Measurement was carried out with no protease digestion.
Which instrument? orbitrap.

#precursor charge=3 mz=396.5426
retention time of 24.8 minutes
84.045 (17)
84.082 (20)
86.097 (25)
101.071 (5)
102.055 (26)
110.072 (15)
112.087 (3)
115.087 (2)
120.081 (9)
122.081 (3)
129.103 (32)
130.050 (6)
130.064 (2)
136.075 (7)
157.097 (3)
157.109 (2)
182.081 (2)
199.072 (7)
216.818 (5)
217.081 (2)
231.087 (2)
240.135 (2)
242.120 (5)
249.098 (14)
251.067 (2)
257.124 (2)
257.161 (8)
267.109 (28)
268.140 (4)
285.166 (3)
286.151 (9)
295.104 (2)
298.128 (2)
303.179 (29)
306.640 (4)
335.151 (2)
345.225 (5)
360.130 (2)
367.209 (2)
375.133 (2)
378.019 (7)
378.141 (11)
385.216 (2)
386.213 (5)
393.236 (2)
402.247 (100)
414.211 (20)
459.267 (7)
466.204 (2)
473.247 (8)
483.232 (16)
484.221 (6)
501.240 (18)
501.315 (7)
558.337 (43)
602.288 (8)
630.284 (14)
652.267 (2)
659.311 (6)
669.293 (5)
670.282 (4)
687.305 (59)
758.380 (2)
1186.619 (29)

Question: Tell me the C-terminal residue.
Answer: Residue: valine (V).

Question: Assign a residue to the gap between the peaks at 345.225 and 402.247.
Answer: Gap: 57.022 | Match: glycine (G) | Residue mass: 57.021

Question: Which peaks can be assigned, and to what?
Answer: Imm-E-H2O (84.045), Imm-Q (101.071), Imm-E (102.055), Imm-R-NH3 (112.087), GV-CO internal (129.103), GV internal (157.097), SE-H2O internal (199.072), SE internal (217.081), b4-H2O 2+ (242.120), y2-NH3 (257.161), b2-H2O (268.140), GAR internal (285.166), b2 (286.151), b5-H2O 2+ (306.640), b6-H2O 2+ (335.151), y3 (345.225), y4-NH3 (385.216), a3 (386.213), y4 (402.247), b3 (414.211), a4 (473.247), b4-H2O (483.232), b4-NH3 (484.221), b4 (501.240), y5 (501.315), y6 (558.337), a5 (602.288), b5 (630.284), a6 (659.311), b6-H2O (669.293), b6-NH3 (670.282), b6 (687.305)

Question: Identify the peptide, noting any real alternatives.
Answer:
#1 REQSEGVGARV 0.99

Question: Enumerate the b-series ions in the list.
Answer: b2, b3, b4, b5 and b6.

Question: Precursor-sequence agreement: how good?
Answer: The theoretical value, m/z 396.5424, yields a relative error of +0.4 ppm.